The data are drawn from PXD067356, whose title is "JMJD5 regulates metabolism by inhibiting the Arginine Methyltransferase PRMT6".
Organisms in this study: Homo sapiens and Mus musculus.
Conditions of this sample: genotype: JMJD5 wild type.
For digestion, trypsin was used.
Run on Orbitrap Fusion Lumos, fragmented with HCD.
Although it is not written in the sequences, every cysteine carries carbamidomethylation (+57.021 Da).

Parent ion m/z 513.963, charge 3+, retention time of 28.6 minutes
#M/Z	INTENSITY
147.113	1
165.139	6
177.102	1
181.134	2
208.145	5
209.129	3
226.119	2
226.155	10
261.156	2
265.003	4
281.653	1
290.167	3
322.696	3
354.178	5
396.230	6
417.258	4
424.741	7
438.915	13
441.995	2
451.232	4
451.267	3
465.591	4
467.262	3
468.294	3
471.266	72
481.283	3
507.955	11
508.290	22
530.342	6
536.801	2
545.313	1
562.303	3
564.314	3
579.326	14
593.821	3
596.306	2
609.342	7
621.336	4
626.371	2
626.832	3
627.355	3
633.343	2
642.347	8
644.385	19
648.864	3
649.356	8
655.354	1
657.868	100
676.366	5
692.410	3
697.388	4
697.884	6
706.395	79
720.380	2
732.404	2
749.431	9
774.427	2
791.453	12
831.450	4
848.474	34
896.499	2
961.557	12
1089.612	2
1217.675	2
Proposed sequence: KPPGAQLGFNIRGGK (0.99)
Modified residues: none
Molecular formula: C69H114N22O18
Calculated mass: 1538.8681 Da
Bond coverage: 12 of 14
Precursor neutral mass: 1538.867 Da
Peak labels: y1 = 147.11 | y3 = 261.16 | y4 = 417.26 | y5 = 530.34 | y6 = 644.39 | y6^2+ = 322.70 | y7 = 791.45 | y7^2+ = 396.23 | y8 = 848.47 | y8^2+ = 424.74 | y9 = 961.56 | y9^2+ = 481.28 | y10 = 1089.61 | y10^2+ = 545.31 | y12 = 1217.68 | y12^2+ = 609.34 | y13^2+ = 657.87 | y13^3+ = 438.92 | y14^2+ = 706.40 | y14^3+ = 471.27 | b2 = 226.16 | b5 = 451.27 | b6 = 579.33 | b6^2+ = 290.17 | b7 = 692.41 | b8 = 749.43 | b9 = 896.50 | b14^2+ = 697.39 | y6-NH3 = 627.36 | y7-NH3 = 774.43 | y8-NH3 = 831.45 | y10-NH3^2+ = 536.80 | y13-NH3^2+ = 649.36 | y14-NH3^2+ = 697.88 | b2-H2O = 208.15 | b6-NH3 = 562.30 | b6-NH3^2+ = 281.65 | b8-NH3 = 732.40 | prec-H2O^3+ = 507.96 | prec-NH3^3+ = 508.29 | internal-PGA = 226.12 | internal-PGAQ = 354.18 | internal-PPGAQ = 451.23 | internal-PGAQL = 467.26 | internal-PPGAQL = 564.31